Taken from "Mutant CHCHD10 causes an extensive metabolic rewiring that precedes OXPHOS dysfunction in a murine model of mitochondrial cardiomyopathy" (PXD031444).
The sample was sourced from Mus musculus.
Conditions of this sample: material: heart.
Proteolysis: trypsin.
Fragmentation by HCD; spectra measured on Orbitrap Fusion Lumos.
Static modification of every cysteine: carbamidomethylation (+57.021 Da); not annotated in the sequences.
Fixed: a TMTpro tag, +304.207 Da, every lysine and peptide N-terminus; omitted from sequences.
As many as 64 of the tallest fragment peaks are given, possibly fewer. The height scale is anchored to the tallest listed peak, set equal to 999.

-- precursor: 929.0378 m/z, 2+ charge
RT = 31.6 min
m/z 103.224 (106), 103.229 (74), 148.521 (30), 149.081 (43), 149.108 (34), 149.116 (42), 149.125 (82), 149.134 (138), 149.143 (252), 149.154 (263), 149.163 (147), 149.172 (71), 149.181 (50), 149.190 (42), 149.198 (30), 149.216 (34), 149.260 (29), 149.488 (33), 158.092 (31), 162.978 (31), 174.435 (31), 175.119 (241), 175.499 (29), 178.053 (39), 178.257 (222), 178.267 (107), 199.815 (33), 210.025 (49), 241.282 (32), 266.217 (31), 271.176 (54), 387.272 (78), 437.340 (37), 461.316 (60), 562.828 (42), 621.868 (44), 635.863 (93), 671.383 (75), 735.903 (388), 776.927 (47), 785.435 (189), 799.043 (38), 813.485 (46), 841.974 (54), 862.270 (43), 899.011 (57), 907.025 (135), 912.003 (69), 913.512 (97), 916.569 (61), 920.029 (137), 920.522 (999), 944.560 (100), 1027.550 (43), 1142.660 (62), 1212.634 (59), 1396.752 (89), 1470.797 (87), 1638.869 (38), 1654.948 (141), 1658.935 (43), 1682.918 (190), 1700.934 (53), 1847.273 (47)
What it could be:
1) RALGQNPTQAEVLR, 0.99
Modified residues: only the fixed ones
Chemical formula: C73[13C]7H138N24[15N]2O24
Calculated monoisotopic mass: 1856.0553 Da
Error: +3.1 ppm
Matched intensity: 51%
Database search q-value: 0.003
Neutral mass: 1856.061 Da
Peptide ends: one end was not made by the enzyme
Order taken from the database: A2-L3, G4-Q5, P7-T8
Peak annotations: {"175.119": "y1", "387.272": "y3", "913.512": "y8", "1027.550": "y9", "1212.634": "y11", "1396.752": "y13", "461.316": "b1", "944.560": "b6", "1142.660": "b8", "635.863": "b9++", "671.383": "b10++", "1470.797": "b11", "735.903": "b11++", "785.435": "b12++", "841.974": "b13++", "158.092": "y1-NH3", "271.176": "y2-NH3", "813.485": "b5-NH3", "562.828": "b8-H2O++", "776.927": "b12-NH3++", "916.569": "a6", "920.029": "prec-H2O++", "920.522": "prec-NH3++"}